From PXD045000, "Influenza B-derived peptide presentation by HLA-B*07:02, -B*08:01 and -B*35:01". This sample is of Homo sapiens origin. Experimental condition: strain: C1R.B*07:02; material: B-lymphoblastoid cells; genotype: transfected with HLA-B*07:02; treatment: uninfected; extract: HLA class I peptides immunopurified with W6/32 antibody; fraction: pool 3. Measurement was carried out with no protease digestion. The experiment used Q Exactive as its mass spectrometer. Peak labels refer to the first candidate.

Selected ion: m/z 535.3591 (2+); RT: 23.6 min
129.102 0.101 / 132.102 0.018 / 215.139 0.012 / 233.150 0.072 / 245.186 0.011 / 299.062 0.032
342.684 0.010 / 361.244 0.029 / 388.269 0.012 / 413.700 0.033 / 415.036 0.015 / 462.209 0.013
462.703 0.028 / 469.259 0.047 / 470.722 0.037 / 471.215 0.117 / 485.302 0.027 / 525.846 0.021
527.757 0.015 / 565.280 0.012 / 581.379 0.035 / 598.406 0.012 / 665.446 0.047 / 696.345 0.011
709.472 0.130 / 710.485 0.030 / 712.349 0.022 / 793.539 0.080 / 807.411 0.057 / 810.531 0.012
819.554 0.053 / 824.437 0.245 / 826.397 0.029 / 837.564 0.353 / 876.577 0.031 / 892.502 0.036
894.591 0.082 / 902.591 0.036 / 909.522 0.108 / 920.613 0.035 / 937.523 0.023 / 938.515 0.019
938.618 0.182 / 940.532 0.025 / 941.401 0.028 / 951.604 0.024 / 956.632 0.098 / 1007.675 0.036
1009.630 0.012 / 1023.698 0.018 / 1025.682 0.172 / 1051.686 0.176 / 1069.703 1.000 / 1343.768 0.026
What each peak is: 132.102 y(1) | 215.139 y(2)-H2O | 233.150 y(2) | 361.244 y(3) | 581.379 b(5) | 709.472 b(6) | 819.554 b(7)-H2O | 837.564 b(7) | 938.618 b(8) | 1069.703 precursor
Rank 1: TPRLIKKTL [near certain, 98%]
Elemental formula: C49H92N14O12
Monoisotopic mass: 1068.7019 Da
Mass error: +1.6 ppm
Explained intensity: 48%
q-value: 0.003
From protein: Tyrosine-protein kinase ABL2 (ABL2, P42684)
Taxon: Homo sapiens
Precursor neutral mass: 1068.704 Da